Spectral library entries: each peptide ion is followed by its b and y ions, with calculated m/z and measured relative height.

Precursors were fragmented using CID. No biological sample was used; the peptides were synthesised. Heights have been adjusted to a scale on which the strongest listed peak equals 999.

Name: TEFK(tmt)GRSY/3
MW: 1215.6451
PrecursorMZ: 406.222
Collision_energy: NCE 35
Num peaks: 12
182.08 20 y1
213.11 20 y3(2+)
231.10 460 b2
269.11 20 y2
368.22 190 b4(2+)
378.17 60 b3
420.25 500 y5(2+)
474.78 50 b6(2+)
482.24 170 y4
493.78 999 y6(2+)
518.29 80 b7(2+)
558.31 60 y7(2+)

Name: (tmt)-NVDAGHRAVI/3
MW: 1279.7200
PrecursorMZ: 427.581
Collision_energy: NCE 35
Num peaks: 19
132.10 30 y1
231.17 20 y2
298.19 260 y5(2+)
326.70 70 y6(2+)
344.21 50 b1
362.22 999 y7(2+)
412.22 60 b6(2+)
443.28 120 b2
458.31 110 y4
469.26 40 y9(2+)
490.27 110 b7(2+)
525.79 390 b8(2+)
558.31 889 b3
575.32 529 b9(2+)
595.37 120 y5
629.35 60 b4
652.39 110 y6
686.37 90 b5
723.43 50 y7

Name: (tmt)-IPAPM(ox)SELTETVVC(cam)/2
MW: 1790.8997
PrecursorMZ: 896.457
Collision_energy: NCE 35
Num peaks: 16
278.12 238 y2
343.25 190 b1
478.23 143 y4
511.34 190 b3
708.32 285 y6
755.43 48 b5
821.41 95 y7
842.46 238 b6
971.51 95 b7
1084.59 238 b8
1185.64 95 b9
1281.57 95 y11
1314.68 381 b10
1415.73 95 b11
1449.66 143 y13
1514.80 999 b12

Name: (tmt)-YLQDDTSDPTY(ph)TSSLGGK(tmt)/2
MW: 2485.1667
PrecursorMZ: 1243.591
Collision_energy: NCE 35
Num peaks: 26
376.28 10 y1
393.23 40 b1
433.30 20 y2
490.32 90 y3
506.32 50 b2
603.40 30 y4
634.38 50 b3
690.43 30 y5
749.40 260 b4
777.47 40 y6
864.43 310 b5
878.51 100 y7
965.48 50 b6
1052.51 60 b7
1121.54 40 y8
1167.54 999 b8
1222.59 50 y9
1319.64 779 y10
1365.64 10 b10
1434.67 40 y11
1521.70 40 y12
1608.67 20 b11
1622.75 170 y13
1737.78 100 y14
1852.81 10 y15
1996.86 20 b15

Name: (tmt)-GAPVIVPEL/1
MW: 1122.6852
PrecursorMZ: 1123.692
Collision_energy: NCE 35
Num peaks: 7
358.20 50 y3
455.28 20 b3
554.35 170 b4
667.43 460 b5
766.47 999 y7
837.51 10 y8
992.60 110 b8

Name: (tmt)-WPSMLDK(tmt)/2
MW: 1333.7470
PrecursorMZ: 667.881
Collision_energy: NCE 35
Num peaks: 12
376.28 280 y1
416.25 360 b1
460.26 10 y6(2+)
491.30 40 y2
600.33 20 b3
604.39 40 y3
731.37 30 b4
735.43 30 y4
822.46 50 y5
844.46 40 b5
919.51 999 y6
959.49 280 b6

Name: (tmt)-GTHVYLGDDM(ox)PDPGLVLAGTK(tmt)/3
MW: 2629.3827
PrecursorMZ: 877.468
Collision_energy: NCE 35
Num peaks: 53
287.19 20 b1
359.74 40 y5(2+)
376.28 350 y1
388.24 20 b2
409.27 10 y6(2+)
450.76 20 b6(2+)
465.81 20 y7(2+)
477.32 140 y2
479.27 40 b7(2+)
494.32 20 y8(2+)
534.34 769 y3
536.78 90 b8(2+)
542.85 170 y9(2+)
594.30 130 b9(2+)
600.36 50 y10(2+)
605.38 529 y4
624.37 120 b4
648.89 60 y11(2+)
716.34 70 b11(2+)
718.47 649 y5
773.86 619 b12(2+)
779.92 50 y13(2+)
787.43 170 b5
817.53 629 y6
822.38 150 b13(2+)
837.43 190 y14(2+)
850.89 170 b14(2+)
865.95 130 y15(2+)
900.51 210 b6
907.44 420 b15(2+)
922.49 100 y16(2+)
930.62 80 y7
956.97 589 b16(2+)
957.54 749 b7
987.64 80 y8
1004.02 60 y17(2+)
1013.51 330 b17(2+)
1049.03 999 b18(2+)
1053.55 60 y18(2+)
1072.56 100 b8
1077.54 240 b19(2+)
1084.69 490 y9
1122.08 40 y19(2+)
1128.06 120 b20(2+)
1172.61 40 y20(2+)
1187.59 120 b9
1199.72 40 y10
1296.77 200 y11
1334.62 170 b10
1443.81 20 y12
1546.70 190 b12
1558.83 10 y13
1730.88 10 y15

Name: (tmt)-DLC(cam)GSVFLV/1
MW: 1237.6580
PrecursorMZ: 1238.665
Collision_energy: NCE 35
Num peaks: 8
458.28 40 b2
618.31 90 b3
675.33 70 b4
762.37 310 b5
861.43 490 b6
894.48 20 y8
1008.50 889 b7
1121.59 999 b8